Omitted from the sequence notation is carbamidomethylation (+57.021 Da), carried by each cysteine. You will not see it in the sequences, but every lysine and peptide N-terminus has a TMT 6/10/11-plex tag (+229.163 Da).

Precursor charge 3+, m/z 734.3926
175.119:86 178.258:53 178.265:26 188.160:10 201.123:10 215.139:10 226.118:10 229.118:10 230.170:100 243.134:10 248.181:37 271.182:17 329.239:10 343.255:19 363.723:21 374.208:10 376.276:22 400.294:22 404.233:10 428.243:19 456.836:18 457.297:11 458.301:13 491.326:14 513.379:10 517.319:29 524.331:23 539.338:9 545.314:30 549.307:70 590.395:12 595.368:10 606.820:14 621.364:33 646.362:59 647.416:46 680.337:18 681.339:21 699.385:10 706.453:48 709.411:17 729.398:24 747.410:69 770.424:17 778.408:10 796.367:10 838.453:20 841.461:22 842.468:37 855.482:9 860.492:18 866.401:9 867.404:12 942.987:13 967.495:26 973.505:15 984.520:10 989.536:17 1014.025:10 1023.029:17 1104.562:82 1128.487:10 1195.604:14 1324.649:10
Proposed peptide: SSLETLEDIEENAPLRR [99%]
Monoisotopic mass: 2200.1538 Da | Mass error: +1.0 ppm | Share of listed intensity explained: 56% | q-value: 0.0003 | Order not shown by the fragments: N12-A13, P14-R16
What each peak is: y1 175.119 | int(SL) 201.123 | int(TL) 215.139 | int(DI) 229.118 | cleaved tag 230.170 | int(LE) 243.134 | y4++ 271.182 | y6++ 363.723 | b2 404.233 | y7++ 428.243 | b3 517.319 | y4-NH3 524.331 | y9++ 549.307 | y5-NH3 595.368 | y10++ 606.820 | b4 646.362 | y6-NH3 709.411 | b5-H2O 729.398 | b5 747.410 | y13++ 778.408 | y7-NH3 838.453 | y7 855.482 | b6 860.492 | y16++ 942.987 | y8-NH3 967.495 | y8 984.520 | b7 989.536 | b16++ 1014.025 | b8 1104.562 | y10-NH3 1195.604 | y11-NH3 1324.649

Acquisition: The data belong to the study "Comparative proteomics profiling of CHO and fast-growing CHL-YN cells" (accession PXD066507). This sample is of Cricetulus griseus origin. Experimental condition: tmt channels: CHO-K1-IgG cells, CHL-YN-IgG cells, lung tissue (triplicates); fraction: 23. The protein sample was treated with trypsin for digestion. Instrument: Orbitrap Fusion Lumos; fragmentation: HCD.